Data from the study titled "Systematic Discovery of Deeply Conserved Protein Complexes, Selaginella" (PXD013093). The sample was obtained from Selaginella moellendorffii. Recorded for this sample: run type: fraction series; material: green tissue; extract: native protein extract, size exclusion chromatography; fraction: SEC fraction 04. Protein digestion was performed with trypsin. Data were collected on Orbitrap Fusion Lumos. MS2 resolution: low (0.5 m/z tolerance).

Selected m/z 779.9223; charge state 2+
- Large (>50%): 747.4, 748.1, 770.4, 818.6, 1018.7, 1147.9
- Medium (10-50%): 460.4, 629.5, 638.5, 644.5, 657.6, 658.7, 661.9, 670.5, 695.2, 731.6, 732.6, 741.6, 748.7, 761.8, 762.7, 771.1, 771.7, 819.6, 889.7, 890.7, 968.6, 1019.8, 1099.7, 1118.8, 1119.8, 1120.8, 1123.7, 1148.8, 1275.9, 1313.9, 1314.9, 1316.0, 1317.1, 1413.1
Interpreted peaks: 460.4 (y4), 644.5 (y6), 731.6 (y7), 818.6 (y8), 889.7 (y9), 1018.7 (y10), 1147.9 (y11), 1275.9 (y12), 638.5 (y12 2+), 695.2 (y13 2+), 670.5 (b6), 741.6 (b7), 1099.7 (b11), 1313.9 (b13), 629.5 (y12-H2O 2+), 968.6 (b10-H2O), 770.4 (parent-H2O 2+), 732.6 (y7 isotope), 819.6 (y8 isotope), 890.7 (y9 isotope), 1019.8 (y10 isotope), 1148.8 (y11 isotope)
Peptide: VAIQEEASSAIDVVK
Conf.: 0.99
Mods: none | Elemental formula: C67H115N17O25 | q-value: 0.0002